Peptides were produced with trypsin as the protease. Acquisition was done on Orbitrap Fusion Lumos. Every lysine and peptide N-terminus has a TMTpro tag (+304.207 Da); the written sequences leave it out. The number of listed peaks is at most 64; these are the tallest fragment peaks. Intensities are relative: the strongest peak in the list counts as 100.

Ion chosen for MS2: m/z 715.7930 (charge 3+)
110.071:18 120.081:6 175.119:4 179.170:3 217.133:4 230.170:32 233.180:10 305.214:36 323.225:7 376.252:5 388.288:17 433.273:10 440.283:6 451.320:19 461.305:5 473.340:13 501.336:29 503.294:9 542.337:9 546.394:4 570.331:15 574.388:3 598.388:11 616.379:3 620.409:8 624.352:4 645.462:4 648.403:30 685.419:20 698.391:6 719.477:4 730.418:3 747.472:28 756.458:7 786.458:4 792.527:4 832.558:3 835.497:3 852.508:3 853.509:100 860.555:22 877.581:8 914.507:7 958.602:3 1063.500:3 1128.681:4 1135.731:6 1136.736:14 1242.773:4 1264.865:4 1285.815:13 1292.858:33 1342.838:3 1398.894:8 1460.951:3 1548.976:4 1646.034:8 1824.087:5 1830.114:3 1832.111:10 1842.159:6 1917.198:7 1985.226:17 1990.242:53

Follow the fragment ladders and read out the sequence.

Precursor: m/z 715.7930; charge: 3+; neutral mass: 2144.357 Da.

y series from the C-terminal end, starting value H2O + H+ (19.018):
y1 451.320: +432.302 = K(+304.21)
y2 598.388: +147.068 = F
y3 685.419: +87.031 = S
y4 756.458: +71.039 = A
y5 853.509: +97.051 = P
y6 1285.815: +432.306 = K(+304.21)
y7 1398.894: +113.079 = L/I
The whole peptide (MH+) lies 746.47 above the last y ion, matching an unassigned stretch

Series: b; read from: N-terminus; start: a proton (1.007):
b2 501.336: +500.329 = a gap (could be P + V, after taking off the terminal +304.21, in either order)
b3 648.403: +147.067 = F
b4 747.472: +99.069 = V
b5 860.555: +113.083 = L/I
b6 1292.858: +432.303 = K(+304.21)
b8 1460.951: +168.093 = a gap (could be A + P, in either order)
Interval from the last b ion to the full peptide (MH+ less H2O): 666.40 = an unassigned stretch

These singly charged ions give only part of the sequence: <500.329>FVLKPASFK. Each L may be isoleucine.

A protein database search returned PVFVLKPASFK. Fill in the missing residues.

The gap of 500.329 is [TMTpro]-PV, calculated 500.328.
Calculated mass 2144.354 Da; observed 2144.357 Da.

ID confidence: high
Ion assignments: 853.509 y5, 305.214 whole tag, 1292.858 b6, 648.403 b3, 501.336 b2, 747.472 b4, 860.555 b5, 685.419 y3, 451.320 y1, 473.340 a2, 1285.815 y6, 598.388 y2, 1398.894 y7, 620.409 a3, 756.458 y4, 120.081 imm(F), 719.477 a4, 792.527 FVLK internal, 546.394 LK internal, 1264.865 a6, 645.462 VLK internal, 832.558 a5, 835.497 y5-H2O, 1460.951 b8